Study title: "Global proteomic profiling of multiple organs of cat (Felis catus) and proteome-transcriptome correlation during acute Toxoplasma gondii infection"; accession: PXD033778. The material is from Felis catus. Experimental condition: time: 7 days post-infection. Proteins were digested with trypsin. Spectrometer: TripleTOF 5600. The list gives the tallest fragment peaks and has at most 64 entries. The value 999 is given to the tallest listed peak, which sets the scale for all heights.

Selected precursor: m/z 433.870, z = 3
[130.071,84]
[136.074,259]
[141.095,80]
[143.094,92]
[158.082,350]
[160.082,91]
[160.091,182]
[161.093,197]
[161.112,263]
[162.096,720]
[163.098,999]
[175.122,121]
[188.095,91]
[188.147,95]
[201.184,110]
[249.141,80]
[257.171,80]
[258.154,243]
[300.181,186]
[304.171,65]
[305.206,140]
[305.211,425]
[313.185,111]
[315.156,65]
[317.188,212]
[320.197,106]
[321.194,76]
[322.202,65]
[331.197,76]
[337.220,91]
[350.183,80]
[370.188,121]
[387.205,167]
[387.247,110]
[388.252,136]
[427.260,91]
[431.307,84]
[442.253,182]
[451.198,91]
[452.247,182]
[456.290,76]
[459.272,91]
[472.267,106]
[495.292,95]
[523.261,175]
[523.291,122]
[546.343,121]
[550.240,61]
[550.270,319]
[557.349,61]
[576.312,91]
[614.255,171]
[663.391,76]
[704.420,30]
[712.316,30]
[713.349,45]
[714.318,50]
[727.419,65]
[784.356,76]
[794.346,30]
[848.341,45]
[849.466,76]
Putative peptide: (+304.21)-M(+15.99)AYYEM(+15.99)R (confidence 90%)
Modified residues: an iTRAQ 8-plex tag on the N-terminus, oxidation on M1 and oxidation on M6
Formula: C49[13C]7H86N13[15N]O17S2
Matched intensity: 19%
Bond coverage: 5 of 6
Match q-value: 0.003
Residues whose order the peaks leave open: E5-M6
Fragment assignments:
305.211 tag ion
136.074 imm Y
258.154 y2-CH4SO
452.247 b1
614.255 y4
523.291 b2
175.122 y1
495.292 a2
451.198 y3